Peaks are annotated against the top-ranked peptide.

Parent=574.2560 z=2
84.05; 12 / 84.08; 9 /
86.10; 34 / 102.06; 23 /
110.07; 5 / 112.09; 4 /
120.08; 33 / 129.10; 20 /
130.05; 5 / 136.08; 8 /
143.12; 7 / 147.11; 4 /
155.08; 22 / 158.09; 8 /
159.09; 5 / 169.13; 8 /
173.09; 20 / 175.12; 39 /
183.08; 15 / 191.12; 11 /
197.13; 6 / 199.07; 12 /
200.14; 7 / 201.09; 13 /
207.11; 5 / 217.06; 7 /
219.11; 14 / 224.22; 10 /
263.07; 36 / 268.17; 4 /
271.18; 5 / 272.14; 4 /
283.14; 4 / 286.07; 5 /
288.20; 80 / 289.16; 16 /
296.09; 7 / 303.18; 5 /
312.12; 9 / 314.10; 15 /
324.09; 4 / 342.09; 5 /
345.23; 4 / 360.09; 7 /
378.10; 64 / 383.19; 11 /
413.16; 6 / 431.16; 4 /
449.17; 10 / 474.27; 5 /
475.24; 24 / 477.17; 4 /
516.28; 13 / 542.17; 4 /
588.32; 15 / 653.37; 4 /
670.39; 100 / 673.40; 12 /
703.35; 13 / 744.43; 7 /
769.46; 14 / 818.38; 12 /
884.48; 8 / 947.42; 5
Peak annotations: 175.12 = y1 +R, 289.16 = y2 +N, 475.24 = y3 +W, 588.32 = y4 +L, 703.35 = y5 +D, 818.38 = y6 +D, 947.42 = y7 +E, 201.09 = b2 +EA, 158.09 = y1-17, 272.14 = y2-17, 183.08 = b2-18, 312.12 = b3-18, 542.17 = b5-18, 102.06 = a1, 173.09 = a2, 84.05 = Imm-E-18, 86.10 = Imm-L/I, 112.09 = Imm-R-17, 159.09 = Imm-W
Matches:
1) EAEDDLWNR, probability 99%
Mods: none
Mass error: +2.9 ppm
Share of listed intensity explained: 30%
Cleavages seen: 7 of 8
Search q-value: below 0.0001
From protein: DUF349 domain-containing protein (OGH68_06205, A0ABY6I2P8)
Residues: 241-249
Another precursor seems to contribute: M[Oxidation]DDVPVADIR (2+), giving 263.07 = b2, 288.20 = y2, 378.10 = b3, 474.27 = y4, 477.17 = b4, 670.39 = y6, 769.46 = y7, 884.48 = y8

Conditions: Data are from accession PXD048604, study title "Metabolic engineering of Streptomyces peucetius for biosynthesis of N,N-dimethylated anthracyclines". The analysed material came from Streptomyces peucetius subsp. caesius. Digested with trypsin. These are HCD spectra acquired on Q Exactive HF.